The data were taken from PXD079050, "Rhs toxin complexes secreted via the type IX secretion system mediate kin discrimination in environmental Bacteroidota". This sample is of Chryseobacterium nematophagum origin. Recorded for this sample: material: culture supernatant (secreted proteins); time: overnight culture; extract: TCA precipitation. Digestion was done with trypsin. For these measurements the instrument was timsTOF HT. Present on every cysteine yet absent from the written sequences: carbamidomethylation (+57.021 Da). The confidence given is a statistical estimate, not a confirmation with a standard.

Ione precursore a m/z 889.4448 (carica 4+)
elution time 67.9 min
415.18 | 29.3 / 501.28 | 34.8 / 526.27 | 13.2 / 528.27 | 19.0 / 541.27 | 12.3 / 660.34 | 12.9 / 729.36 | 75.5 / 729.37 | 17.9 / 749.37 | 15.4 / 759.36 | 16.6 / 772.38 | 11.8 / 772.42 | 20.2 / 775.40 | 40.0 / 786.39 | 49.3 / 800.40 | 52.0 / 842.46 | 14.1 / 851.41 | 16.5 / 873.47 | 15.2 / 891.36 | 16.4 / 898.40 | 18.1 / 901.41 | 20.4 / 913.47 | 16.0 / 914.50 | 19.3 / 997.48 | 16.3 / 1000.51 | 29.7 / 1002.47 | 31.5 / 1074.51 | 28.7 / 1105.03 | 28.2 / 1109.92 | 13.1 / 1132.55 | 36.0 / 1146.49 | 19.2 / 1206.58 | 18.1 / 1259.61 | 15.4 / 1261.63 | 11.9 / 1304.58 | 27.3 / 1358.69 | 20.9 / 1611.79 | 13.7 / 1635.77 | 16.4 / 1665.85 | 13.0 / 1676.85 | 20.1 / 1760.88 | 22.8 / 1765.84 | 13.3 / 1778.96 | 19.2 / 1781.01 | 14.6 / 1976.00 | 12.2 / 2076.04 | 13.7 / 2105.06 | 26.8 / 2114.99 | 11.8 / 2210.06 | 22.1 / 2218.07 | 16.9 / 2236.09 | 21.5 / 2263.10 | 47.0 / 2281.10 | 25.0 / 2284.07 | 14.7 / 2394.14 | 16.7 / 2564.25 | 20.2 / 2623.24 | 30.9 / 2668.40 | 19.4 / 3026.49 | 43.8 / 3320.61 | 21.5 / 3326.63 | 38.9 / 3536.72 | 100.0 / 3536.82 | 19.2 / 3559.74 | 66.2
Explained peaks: 775.40 = y6, 1206.58 = y10, 660.34 = y11^2, 1765.84 = y15, 2564.25 = y22, 3326.63 = y29, 415.18 = b4, 528.27 = b5, 1676.85 = b15, 1976.00 = b18, 2105.06 = b19, 2236.09 = b20, 2218.07 = b20-H2O
Putative peptide: VEDAIKTAYDKINTNLEGEMLNSMVHLYQSK
How sure: fairly high
Modifications: none
Mass error: +1.9 ppm
Share of listed intensity explained: 18%
Bond coverage: 11 of 30
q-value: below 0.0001
Neutral mass: 3553.750 Da
Order not fixed by the main ion series: V1-E2, D3-A4, K6-Y9, D10-N15, E17-G18, N22-V25, H26-K31
Probable second peptide in the scan: TVLEDFKPDFIYVHGDTTTTMAASIAGFYSGAK, 4+, precursor 889.19. Ions: 729.36 = y7, 800.40 = y8, 1000.51 = y10, 2281.10 = b20